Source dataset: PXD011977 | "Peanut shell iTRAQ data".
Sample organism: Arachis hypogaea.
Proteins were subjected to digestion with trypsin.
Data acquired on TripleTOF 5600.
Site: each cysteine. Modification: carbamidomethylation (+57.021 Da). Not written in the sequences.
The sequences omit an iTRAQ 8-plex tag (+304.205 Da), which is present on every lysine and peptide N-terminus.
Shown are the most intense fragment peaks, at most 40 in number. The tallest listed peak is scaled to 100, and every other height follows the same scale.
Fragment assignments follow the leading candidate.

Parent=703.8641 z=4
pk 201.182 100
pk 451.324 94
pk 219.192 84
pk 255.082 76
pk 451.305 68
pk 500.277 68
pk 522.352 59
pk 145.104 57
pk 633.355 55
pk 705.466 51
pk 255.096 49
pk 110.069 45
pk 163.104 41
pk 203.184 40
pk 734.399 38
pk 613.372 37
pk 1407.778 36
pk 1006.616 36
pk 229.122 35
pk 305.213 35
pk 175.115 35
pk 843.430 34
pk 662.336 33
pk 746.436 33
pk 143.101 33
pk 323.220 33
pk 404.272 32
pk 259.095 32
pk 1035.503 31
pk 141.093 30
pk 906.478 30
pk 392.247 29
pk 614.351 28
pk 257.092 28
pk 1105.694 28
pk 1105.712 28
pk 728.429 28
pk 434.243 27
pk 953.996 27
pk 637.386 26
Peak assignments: 500.28 y4 | 613.37 y5 | 843.43 y7 | 392.25 b1 | 734.40 b4 | 906.48 b6 | 110.07 H immonium | 305.21 tag ion
Sequences that fit:
1. SLNDTAIIWRDENHDDLPVER - probable, 90%
Chemical formula: C114[13C]7H190N35[15N]O41 | Calculated mass: 2811.4094 Da | Precursor mass error: +6.3 ppm | Explained intensity: 18% | Cleavages seen: 6 of 20 | Protein's organism: Arachis hypogaea | Measured neutral mass: 2811.427 Da | Residues the ladder does not order: L2-D4, T5-A6, I7-H14, P18-R21